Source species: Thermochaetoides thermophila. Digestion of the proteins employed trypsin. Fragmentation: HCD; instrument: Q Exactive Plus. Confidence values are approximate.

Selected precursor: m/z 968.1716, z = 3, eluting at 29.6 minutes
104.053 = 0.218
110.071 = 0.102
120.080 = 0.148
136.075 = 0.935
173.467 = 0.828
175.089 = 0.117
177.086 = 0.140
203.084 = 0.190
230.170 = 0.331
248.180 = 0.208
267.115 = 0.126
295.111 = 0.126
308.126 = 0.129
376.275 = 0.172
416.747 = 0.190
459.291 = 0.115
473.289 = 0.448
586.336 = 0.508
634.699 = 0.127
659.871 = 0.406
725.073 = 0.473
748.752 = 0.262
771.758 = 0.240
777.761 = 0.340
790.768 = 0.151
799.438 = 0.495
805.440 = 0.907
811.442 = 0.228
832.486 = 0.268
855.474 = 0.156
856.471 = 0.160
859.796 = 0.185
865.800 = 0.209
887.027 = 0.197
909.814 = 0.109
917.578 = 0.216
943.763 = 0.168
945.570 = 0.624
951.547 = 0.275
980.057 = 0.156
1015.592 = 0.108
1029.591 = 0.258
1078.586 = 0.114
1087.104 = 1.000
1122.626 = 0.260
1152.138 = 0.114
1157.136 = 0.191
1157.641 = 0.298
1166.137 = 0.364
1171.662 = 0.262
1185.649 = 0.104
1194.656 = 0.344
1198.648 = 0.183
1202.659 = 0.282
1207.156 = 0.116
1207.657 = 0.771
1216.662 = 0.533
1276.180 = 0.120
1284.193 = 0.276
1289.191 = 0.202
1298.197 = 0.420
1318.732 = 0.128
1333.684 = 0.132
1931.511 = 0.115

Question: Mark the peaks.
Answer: y2 +AS (177.086), y3 +M (308.126), b5 (832.486), b5++ (416.747), b6 +L (945.570), b6++ (473.289), b8 +PE (1171.662), b8++ (586.336), b9 +F (1318.732), b9++ (659.871), b11++ +PK[TMT6plex] (887.027), b12++ +E (951.547), b13++ +G (980.057), b14++ +V (1029.591), b15++ +D (1087.104), b16++ +A (1122.626), b17++ +S (1166.137), b18++ +T (1216.662), b19++ +Y (1298.197), b15-NH3++ (1078.586), b17-H2O++ (1157.136), b18-H2O++ (1207.657), b19-H2O++ (1289.191), a6 (917.578), internal MA-CO (175.089), internal MA (203.084), internal YM-CO (267.115), internal YM (295.111), internal PK[TMT6plex]EGVD (855.474), imm. M (104.053), imm. F (120.080), imm. Y (136.075), cleaved tag (230.170), internal PK[TMT6plex]EGVD isotope (856.471), b17-H2O++ isotope (1157.641)

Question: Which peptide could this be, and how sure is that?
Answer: [TMT6plex]-RFEVALPEFPK[TMT6plex]EGVDASTYMAS
Reliability: 99%

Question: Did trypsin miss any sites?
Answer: Cleavage was missed after R1 and K11, for a total of 2.

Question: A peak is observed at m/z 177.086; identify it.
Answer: The peak at m/z 177.086 belongs to y2, i.e. the last 2 residues (AS), charge 1+.